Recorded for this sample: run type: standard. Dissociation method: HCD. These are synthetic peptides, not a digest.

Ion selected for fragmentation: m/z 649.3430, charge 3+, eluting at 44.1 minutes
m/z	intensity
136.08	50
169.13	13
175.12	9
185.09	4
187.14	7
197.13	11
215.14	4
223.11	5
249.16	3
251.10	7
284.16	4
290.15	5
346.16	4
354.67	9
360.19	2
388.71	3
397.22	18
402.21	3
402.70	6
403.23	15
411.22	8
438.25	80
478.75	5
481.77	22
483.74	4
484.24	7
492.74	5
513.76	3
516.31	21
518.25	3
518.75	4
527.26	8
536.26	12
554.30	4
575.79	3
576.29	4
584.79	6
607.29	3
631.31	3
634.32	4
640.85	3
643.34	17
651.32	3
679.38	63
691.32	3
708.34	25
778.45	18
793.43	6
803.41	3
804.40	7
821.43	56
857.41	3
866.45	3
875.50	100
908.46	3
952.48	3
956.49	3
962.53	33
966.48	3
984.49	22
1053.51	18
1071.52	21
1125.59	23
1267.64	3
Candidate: TLAHNNGLYSPVYLLDR, 0.99
Mods: none | Elemental formula: C88H136N24O26 | Calculated mass: 1945.0058 Da | Bonds covered: 12 of 16
Marked peaks: 136.08 = imm(Y), 175.12 = y1, 185.09 = SP internal, 187.14 = a2, 197.13 = b2-H2O, 215.14 = b2, 223.11 = YS-CO internal, 251.10 = YS internal, 284.16 = SPV internal, 290.15 = y2, 346.16 = b7-NH3(2+), 354.67 = b7(2+), 360.19 = PVY internal, 402.21 = b8-H2O(2+), 402.70 = b8-NH3(2+), 403.23 = y3, 411.22 = b8(2+), 438.25 = y7(2+), 481.77 = y8(2+), 483.74 = b9-H2O(2+), 484.24 = b9-NH3(2+), 492.74 = b9(2+), 516.31 = y4, 527.26 = b10-H2O(2+), 536.26 = b10(2+), 554.30 = y9-H2O(2+), 575.79 = b11-H2O(2+), 576.29 = b11-H2O(2+) M+1, 584.79 = b11(2+), 634.32 = b12(2+), 643.34 = prec-H2O(3+), 651.32 = b6, 679.38 = y5, 691.32 = b7-NH3, 708.34 = b7, 778.45 = y6, 793.43 = a8, 803.41 = b8-H2O, 804.40 = b8-NH3, 821.43 = b8, 866.45 = y15(2+), 875.50 = y7, 956.49 = a9, 962.53 = y8, 966.48 = b9-H2O, 984.49 = b9, 1053.51 = b10-H2O, 1071.52 = b10, 1125.59 = y9, 1267.64 = b12